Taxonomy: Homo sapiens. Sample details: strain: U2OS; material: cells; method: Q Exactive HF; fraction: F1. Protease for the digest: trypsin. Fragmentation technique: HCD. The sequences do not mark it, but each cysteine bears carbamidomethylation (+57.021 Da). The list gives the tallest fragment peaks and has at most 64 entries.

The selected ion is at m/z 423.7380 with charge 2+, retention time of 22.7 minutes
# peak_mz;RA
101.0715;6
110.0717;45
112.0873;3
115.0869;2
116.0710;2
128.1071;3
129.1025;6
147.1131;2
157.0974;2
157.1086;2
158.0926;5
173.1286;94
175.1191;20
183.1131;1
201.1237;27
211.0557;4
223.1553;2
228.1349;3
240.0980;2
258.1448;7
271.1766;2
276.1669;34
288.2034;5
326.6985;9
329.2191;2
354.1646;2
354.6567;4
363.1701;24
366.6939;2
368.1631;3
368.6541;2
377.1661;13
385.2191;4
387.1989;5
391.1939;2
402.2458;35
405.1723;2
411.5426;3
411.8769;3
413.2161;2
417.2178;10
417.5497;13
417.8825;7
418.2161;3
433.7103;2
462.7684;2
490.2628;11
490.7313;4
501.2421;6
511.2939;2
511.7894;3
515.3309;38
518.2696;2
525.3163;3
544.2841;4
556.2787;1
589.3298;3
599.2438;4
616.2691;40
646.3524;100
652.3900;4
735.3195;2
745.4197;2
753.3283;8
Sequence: TVGVVDTR [99%]
Modified residues: none
Molecular formula: C35H63N11O13
Mass error: +0.9 ppm
Explained intensity: 48%
From protein: Probable helicase senataxin (SETX, Q7Z333)
Location: 1316-1323
Neutral mass: 845.461 Da
Order not fixed by the main ion series: none
Peak annotations: imm(R-NH3) = 112.0873, int(VG-CO) = 129.1025, int(VG) = 157.0974, y(1)-H2O = 157.1086, y(1)-NH3 = 158.0926, a(2) = 173.1286, y(1) = 175.1191, b(2)-H2O = 183.1131, b(2) = 201.1237, b(3) = 258.1448, y(2) = 276.1669, y(3) = 391.1939, y(4) = 490.2628, y(5) = 589.3298, y(6) = 646.3524, y(7) = 745.4197